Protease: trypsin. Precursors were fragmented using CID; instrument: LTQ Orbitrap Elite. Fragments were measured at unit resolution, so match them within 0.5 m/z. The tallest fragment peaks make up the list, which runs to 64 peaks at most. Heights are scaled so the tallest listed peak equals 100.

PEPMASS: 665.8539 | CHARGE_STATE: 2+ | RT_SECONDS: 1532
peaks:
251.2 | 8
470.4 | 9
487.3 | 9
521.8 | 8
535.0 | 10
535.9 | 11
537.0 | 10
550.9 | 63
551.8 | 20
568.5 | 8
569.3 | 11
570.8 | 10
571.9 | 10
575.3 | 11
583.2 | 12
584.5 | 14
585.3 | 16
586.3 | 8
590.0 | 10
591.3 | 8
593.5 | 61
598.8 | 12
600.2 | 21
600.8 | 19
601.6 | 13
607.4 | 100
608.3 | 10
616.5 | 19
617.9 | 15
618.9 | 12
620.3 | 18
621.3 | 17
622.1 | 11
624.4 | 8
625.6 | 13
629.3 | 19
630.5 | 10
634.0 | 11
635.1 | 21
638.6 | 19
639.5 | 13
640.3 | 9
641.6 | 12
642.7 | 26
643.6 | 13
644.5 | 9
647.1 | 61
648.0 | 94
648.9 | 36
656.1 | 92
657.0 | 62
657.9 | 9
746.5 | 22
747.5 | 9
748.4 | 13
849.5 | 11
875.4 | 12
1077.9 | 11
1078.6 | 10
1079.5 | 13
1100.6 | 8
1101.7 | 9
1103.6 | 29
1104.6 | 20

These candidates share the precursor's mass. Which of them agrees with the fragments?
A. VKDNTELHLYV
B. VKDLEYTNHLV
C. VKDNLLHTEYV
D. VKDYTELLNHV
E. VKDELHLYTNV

(B)

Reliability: high, 99%
Marked peaks: 550.9 b9^2; 583.2 y5; 585.3 b5; 586.3 b5 isotope; 607.4 b10^2 or y10-H2O^2; 616.5 y10^2; 746.5 y6; 747.5 y6 isotope; 748.4 b6; 849.5 b7; 875.4 y7; 1100.6 b9; 1103.6 y9; 1104.6 y9 isotope